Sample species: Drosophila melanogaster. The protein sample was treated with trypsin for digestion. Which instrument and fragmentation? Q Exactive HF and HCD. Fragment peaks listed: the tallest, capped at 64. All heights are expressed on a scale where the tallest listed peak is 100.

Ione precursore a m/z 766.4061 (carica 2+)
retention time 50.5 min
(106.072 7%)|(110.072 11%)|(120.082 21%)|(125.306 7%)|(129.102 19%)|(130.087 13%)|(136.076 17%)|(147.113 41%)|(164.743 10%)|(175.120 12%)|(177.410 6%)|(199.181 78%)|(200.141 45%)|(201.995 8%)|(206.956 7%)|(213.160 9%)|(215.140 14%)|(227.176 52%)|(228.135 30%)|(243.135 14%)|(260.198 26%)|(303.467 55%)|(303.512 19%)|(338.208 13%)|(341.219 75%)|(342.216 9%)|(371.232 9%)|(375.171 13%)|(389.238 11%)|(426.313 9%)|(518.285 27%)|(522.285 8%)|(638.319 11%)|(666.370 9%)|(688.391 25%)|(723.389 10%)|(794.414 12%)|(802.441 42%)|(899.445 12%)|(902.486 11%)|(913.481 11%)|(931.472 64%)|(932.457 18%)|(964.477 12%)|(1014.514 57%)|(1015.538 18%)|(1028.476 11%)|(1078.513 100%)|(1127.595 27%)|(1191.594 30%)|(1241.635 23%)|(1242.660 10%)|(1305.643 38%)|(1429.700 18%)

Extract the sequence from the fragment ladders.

The uncharged mass of the precursor at m/z 766.4061 (2+) is 1530.798 Da.

From the C-terminus, the y series, with water plus one proton (19.018) as its origin:
y1 147.113: +128.095 = K
y2 260.198: +113.085 = L/I
y3 389.238: +129.040 = E
y4 518.285: +129.047 = E
y6 688.391: +170.106 = tentatively A + V, or G + L/I, order unknown
y7 802.441: +114.050 = N
y8 931.472: +129.031 = E
y9 1078.513: +147.041 = M(+15.99)
y10 1191.594: +113.081 = L/I
y11 1305.643: +114.049 = N
From: last y ion; to: whole peptide (MH+); difference: 226.16 = perhaps L/I + L/I

b series read N-terminus first; origin at a proton (1.007):
b2 227.176: +226.169 = perhaps L/I + L/I
b3 341.219: +114.043 = N
b ion 1014.514: +673.295 = a gap, not read here

That gives [gap 226.169]NLM[Oxidation]EN[gap 170.106]EELK; these steps do not settle the rest. Leu and Ile weigh the same, so both are written L.

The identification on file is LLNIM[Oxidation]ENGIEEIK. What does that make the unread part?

Gap 226.169 -> LL (226.168)
Gap 170.106 -> GI (170.106)
Calculated mass 1530.796 Da; observed 1530.798 Da.

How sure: 0.99
Annotation: 129.102 (y1-H2O), 130.087 (y1-NH3), 147.113 (y1), 199.181 (a2), 200.141 (int LN-CO), 215.140 (int IE-CO), 227.176 (b2), 228.135 (int LN), 243.135 (int IE), 260.198 (y2), 341.219 (b3), 371.232 (y3-H2O), 375.171 (int NIM[Oxidation]), 389.238 (y3), 518.285 (y4), 688.391 (y6), 802.441 (y7), 931.472 (y8), 1014.514 (b9), 1078.513 (y9), 1127.595 (y10-CH4SO), 1191.594 (y10), 1241.635 (y11-CH4SO), 1305.643 (y11)